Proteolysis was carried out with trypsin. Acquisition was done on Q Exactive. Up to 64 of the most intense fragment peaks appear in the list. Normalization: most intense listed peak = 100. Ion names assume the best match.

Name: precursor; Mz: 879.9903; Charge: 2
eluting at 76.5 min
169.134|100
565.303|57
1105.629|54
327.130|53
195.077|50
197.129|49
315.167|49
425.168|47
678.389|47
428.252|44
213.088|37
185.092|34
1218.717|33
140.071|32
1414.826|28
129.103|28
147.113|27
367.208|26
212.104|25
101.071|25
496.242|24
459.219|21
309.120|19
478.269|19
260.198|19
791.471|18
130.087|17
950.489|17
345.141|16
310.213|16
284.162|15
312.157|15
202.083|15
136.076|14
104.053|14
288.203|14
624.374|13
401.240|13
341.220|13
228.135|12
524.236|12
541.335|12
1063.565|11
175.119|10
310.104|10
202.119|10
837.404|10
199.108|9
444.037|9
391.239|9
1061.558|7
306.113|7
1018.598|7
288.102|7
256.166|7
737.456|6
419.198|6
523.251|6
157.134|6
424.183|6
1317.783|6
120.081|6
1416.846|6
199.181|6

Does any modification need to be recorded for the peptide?
No, none to report.

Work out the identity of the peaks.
[(101.071, "a1"), (104.053, "immonium M"), (129.103, "y1-H2O"), (130.087, "y1-NH3"), (147.113, "y1"), (169.134, "int(PV-CO)"), (197.129, "int(PV)"), (202.083, "int(SN)"), (202.119, "a2"), (212.104, "b2-H2O"), (213.088, "b2-NH3"), (228.135, "int(NL)"), (260.198, "y2"), (288.102, "int(SSM-H2O)"), (306.113, "int(SSM)"), (310.213, "int(PVL)"), (312.157, "int(DPV)"), (315.167, "int(LSN)"), (327.130, "b3-H2O"), (341.220, "int(NLI)"), (345.141, "b3"), (391.239, "y3"), (401.240, "int(IISS)"), (419.198, "int(ISSM)"), (424.183, "b4-H2O"), (425.168, "b4-NH3"), (428.252, "int(LSNL)"), (478.269, "y4"), (523.251, "b5-H2O"), (524.236, "b5-NH3"), (565.303, "y5"), (624.374, "int(PVLSNL)"), (678.389, "y6"), (791.471, "y7"), (837.404, "b8-H2O"), (950.489, "b9-H2O"), (1018.598, "y9"), (1105.629, "y10"), (1218.717, "y11"), (1317.783, "y12"), (1414.826, "y13")]

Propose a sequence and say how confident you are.
QTDPVLSNLIISSMLK
Reliability: 0.99